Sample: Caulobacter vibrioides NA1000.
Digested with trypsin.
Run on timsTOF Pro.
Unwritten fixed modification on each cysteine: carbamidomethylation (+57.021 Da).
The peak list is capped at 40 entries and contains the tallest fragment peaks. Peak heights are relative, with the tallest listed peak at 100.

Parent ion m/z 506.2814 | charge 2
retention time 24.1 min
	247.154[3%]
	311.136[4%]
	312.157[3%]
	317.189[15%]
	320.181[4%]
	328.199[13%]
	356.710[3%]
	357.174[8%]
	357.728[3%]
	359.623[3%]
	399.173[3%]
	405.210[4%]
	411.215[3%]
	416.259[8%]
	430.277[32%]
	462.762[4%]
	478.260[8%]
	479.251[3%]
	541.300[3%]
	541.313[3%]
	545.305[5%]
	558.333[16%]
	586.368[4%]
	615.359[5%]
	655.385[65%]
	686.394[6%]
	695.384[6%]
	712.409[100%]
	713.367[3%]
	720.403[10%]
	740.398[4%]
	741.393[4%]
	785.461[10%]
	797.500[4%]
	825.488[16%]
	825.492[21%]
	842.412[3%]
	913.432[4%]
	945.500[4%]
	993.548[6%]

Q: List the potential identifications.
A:
#1 ADLGPQIAAR [0.99]

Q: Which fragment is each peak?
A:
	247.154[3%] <n/a>
	311.136[4%] <n/a>
	312.157[3%] <n/a>
	317.189[15%] <y3>
	320.181[4%] <n/a>
	328.199[13%] <y6++>
	356.710[3%] <y7++>
	357.174[8%] <b4>
	357.728[3%] <n/a>
	359.623[3%] <n/a>
	399.173[3%] <n/a>
	405.210[4%] <n/a>
	411.215[3%] <n/a>
	416.259[8%] <n/a>
	430.277[32%] <y4>
	462.762[4%] <n/a>
	478.260[8%] <n/a>
	479.251[3%] <n/a>
	541.300[3%] <n/a>
	541.313[3%] <y5-NH3>
	545.305[5%] <n/a>
	558.333[16%] <y5>
	586.368[4%] <n/a>
	615.359[5%] <n/a>
	655.385[65%] <y6>
	686.394[6%] <n/a>
	695.384[6%] <b7>
	712.409[100%] <y7>
	713.367[3%] <n/a>
	720.403[10%] <n/a>
	740.398[4%] <n/a>
	741.393[4%] <n/a>
	785.461[10%] <n/a>
	797.500[4%] <n/a>
	825.488[16%] <n/a>
	825.492[21%] <y8>
	842.412[3%] <n/a>
	913.432[4%] <n/a>
	945.500[4%] <n/a>
	993.548[6%] <n/a>